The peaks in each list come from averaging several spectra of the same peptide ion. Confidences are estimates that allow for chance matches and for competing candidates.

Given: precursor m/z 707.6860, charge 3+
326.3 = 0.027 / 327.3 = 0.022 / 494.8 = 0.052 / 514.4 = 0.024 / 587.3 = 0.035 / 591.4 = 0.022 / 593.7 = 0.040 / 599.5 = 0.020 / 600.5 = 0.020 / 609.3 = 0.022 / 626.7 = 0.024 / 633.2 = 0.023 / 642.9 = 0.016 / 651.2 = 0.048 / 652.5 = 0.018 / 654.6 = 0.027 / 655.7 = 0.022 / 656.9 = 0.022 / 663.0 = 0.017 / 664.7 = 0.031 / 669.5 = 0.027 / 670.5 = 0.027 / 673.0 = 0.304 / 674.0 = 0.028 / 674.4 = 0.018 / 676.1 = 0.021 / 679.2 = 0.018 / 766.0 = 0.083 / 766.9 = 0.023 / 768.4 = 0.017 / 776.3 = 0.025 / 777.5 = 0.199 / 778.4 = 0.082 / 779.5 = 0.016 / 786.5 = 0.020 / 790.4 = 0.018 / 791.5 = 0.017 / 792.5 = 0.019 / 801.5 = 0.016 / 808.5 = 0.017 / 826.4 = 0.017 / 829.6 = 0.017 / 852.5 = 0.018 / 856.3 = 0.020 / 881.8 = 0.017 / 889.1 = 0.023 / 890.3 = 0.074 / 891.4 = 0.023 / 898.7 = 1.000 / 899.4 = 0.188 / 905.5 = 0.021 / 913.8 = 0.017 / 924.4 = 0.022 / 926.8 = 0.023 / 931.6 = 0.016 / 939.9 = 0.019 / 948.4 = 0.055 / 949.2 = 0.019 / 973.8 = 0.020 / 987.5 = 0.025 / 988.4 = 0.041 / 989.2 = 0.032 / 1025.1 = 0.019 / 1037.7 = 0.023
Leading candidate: LLVPPAWQNNPDM(+15.99)DPELR - 99%
Cleavages seen: 7 of 17
Protein match: Glutamate synthase [NADPH] large chain (gltB, P09831)
Protein positions: 303-320
Order not shown by the fragments: L1-V3, P4-A6, P11-D12, M13-D14, P15-R18
Annotated peaks:
mz,ion
514.4,y4+
776.3,y6+
988.4,y8+
673.0,y11++
766.0,y12++
898.7,y15++
326.3,b3+
591.4,b6+
777.5,b7+
905.5,b8+
778.4,b7+ 13C

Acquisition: The sample was obtained from Escherichia coli. These are CID spectra. Fragments were measured at unit resolution, so match them within 0.5 m/z.